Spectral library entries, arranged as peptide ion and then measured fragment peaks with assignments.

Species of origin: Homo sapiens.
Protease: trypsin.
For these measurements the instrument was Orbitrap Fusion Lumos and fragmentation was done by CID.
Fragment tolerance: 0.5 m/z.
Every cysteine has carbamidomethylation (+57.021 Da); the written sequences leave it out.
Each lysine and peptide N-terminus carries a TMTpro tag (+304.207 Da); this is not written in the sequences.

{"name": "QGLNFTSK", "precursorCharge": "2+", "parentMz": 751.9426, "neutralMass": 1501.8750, "ions": [[433.36, 315, "b1"], [451.44, 268, "y1"], [490.37, 161, "b2"], [538.42, 281, "y2"], [575.41, 87, "a3"], [603.48, 212, "b3"], [639.53, 314, "y3"], [655.74, 78], [695.48, 78], [698.85, 68], [715.11, 67], [715.64, 123], [717.40, 192, "b4"], [717.77, 118], [720.04, 417], [720.86, 200], [721.43, 121], [723.30, 66], [723.70, 99], [724.09, 89], [724.86, 83], [728.88, 69], [729.35, 83], [729.74, 136], [730.06, 136], [730.47, 66], [730.89, 71], [731.86, 168], [733.32, 77], [733.99, 651], [734.50, 185], [734.83, 131], [735.34, 86], [736.17, 77], [739.88, 78], [740.36, 100], [742.97, 460, "precursor-H2O++"], [743.53, 817], [786.55, 285, "y4"], [836.67, 66, "a5"], [864.56, 244, "b5"], [900.69, 362, "y5"], [965.59, 252, "b6"], [1013.67, 100, "y6"], [1047.17, 67], [1048.02, 68], [1052.71, 215, "b7 or y7-H2O"], [1070.75, 649, "y7"], [1071.71, 154, "y7 M+1"], [1198.83, 84], [1270.92, 136], [1271.86, 96], [1273.84, 132], [1324.73, 67], [1325.86, 102], [1341.89, 290], [1342.85, 1000], [1343.85, 742], [1344.88, 693], [1345.84, 769], [1346.80, 126], [1347.91, 542], [1348.87, 244], [1349.79, 85]]}
Estimated probability: 99%

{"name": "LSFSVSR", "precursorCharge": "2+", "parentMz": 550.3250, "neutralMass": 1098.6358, "ions": [[175.10, 62, "y1"], [245.20, 52, "y2-NH3"], [305.26, 39], [323.25, 33], [369.23, 50], [390.26, 54, "a1"], [418.35, 117, "b1"], [451.32, 101], [452.41, 33], [463.29, 36], [491.21, 58], [505.37, 91, "b2"], [513.89, 35], [518.63, 65], [522.40, 34], [526.12, 59], [526.58, 31], [528.47, 72], [529.21, 367], [532.34, 165], [533.33, 94], [533.91, 33], [535.39, 131], [538.61, 121], [541.40, 713, "precursor-H2O++"], [541.95, 76], [543.95, 56], [544.28, 97], [544.70, 222], [586.60, 52], [625.99, 32], [652.36, 48, "b3"], [682.36, 235, "y6"], [700.53, 38], [721.44, 82, "b4-H2O"], [739.41, 109, "b4"], [739.91, 47], [745.05, 90], [745.51, 46], [746.09, 117], [746.67, 55], [747.29, 57], [747.67, 48], [759.73, 35], [795.44, 56], [820.46, 63, "b5-H2O"], [838.61, 205, "b5"], [867.53, 82], [870.53, 83], [921.61, 46], [925.61, 202, "b6"], [938.62, 267], [939.65, 1000], [940.65, 385], [941.28, 42], [941.65, 565], [942.57, 339], [943.64, 103], [944.60, 408], [945.62, 207], [946.58, 38], [967.47, 31], [968.50, 51], [969.58, 48]]}
Estimated probability: 98%

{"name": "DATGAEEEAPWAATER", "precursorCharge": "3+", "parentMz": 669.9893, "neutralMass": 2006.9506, "ions": [[259.07, 67], [264.16, 112], [321.21, 250], [334.20, 65], [336.18, 66], [337.25, 74], [360.76, 58], [405.17, 139, "y3"], [415.73, 180, "y7++"], [416.26, 147], [425.25, 100], [430.08, 87], [431.20, 94], [432.09, 124], [451.36, 124, "y8++"], [451.82, 71], [475.19, 68], [476.34, 89, "y4"], [477.29, 59], [487.72, 101], [488.27, 97], [489.69, 74], [490.18, 108], [491.27, 60], [543.27, 72], [547.19, 76, "y5"], [554.31, 296, "b8++"], [554.80, 380], [555.33, 67], [562.31, 59], [569.36, 91], [577.37, 122], [579.39, 56], [580.53, 128, "y10++"], [581.44, 91], [589.80, 613, "b9++"], [590.35, 458], [590.90, 150], [592.26, 56, "b3"], [595.29, 106], [624.21, 62], [637.41, 255], [638.31, 90], [639.44, 67], [652.44, 1000], [654.09, 63], [658.53, 60], [661.38, 121], [720.32, 58, "b5"], [731.77, 82, "b11++"], [766.85, 98, "b12++"], [767.41, 180], [802.44, 100, "b13++"], [802.92, 114], [830.43, 611, "y7"], [831.44, 461], [832.41, 114], [849.44, 106, "b6"], [853.43, 58], [901.50, 91, "y8"], [902.42, 104], [1137.67, 190], [1178.50, 125, "b9"], [1179.64, 185]]}
Estimated probability: 99%